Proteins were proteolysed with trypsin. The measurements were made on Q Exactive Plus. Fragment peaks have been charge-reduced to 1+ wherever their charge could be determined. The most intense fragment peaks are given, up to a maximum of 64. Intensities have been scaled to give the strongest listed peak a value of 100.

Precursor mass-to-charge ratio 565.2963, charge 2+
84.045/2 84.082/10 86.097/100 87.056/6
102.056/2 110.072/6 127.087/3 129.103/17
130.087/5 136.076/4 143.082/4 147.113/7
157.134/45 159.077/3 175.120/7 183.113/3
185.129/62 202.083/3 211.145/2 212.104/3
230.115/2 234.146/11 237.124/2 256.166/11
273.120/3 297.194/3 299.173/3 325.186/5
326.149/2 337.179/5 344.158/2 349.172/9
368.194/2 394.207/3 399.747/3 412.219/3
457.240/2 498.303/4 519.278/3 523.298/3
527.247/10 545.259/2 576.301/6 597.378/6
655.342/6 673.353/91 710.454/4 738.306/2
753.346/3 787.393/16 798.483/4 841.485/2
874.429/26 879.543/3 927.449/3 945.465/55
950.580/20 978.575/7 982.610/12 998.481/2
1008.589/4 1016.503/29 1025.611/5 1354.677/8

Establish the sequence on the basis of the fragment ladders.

Charge 2+ and m/z 565.2963 put the neutral mass of the precursor at 1128.578 Da.

Beginning at water plus a proton (19.018), read the y ions from the C-terminus:
y1 147.113: +128.095 = K
y3 349.172: +202.059 = a gap that may be A + M, or D + S (this step gives no order)
y5 519.278: +170.106 = a gap that may be A + V, or G + L/I (this step gives no order)
y6 576.301: +57.023 = G
y7 673.353: +97.052 = P
y8 787.393: +114.040 = N
y9 874.429: +87.036 = S
y10 945.465: +71.036 = A
y11 1016.503: +71.038 = A
Taking the last y ion from MH+ leaves 113.08 = L/I

b-ion ladder, read starting at the N-terminus, from a single proton (1.007):
b2 185.129: +184.122 = a gap that may be A + L/I (this step gives no order)
b3 256.166: +71.037 = A
b5 457.240: +201.074 = a gap that may be N + S (this step gives no order)

What the steps support is LAASNPG{170.106}{202.059}K; they leave the rest open. Read L as L or I.

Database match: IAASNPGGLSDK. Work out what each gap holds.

Gap 170.106 -> GL (170.106)
Gap 202.059 -> SD (202.059)
The peptide's calculated mass is 1128.578 Da.

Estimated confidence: 0.99
Assignments:
* 147.113 = y_1
* 349.172 = y_3
* 519.278 = y_5
* 576.301 = y_6
* 673.353 = y_7
* 337.179 = y_7++
* 787.393 = y_8
* 874.429 = y_9
* 945.465 = y_10
* 1016.503 = y_11
* 185.129 = b_2
* 256.166 = b_3
* 457.240 = b_5
* 129.103 = y_1-H2O
* 130.087 = y_1-NH3
* 655.342 = y_7-H2O
* 927.449 = y_10-H2O
* 325.186 = b_4-H2O
* 157.134 = a_2
* 143.082 = int AA
* 159.077 = int AS
* 202.083 = int SN
* 212.104 = int NP
* 230.115 = int AAS
* 273.120 = int ASN
* 326.149 = int NPGG
* 344.158 = int AASN
* 412.219 = int PGGLS
* 527.247 = int PGGLSD
* 84.082 = imm(K-NH3)
* 86.097 = imm(L/I)
* 87.056 = imm(N)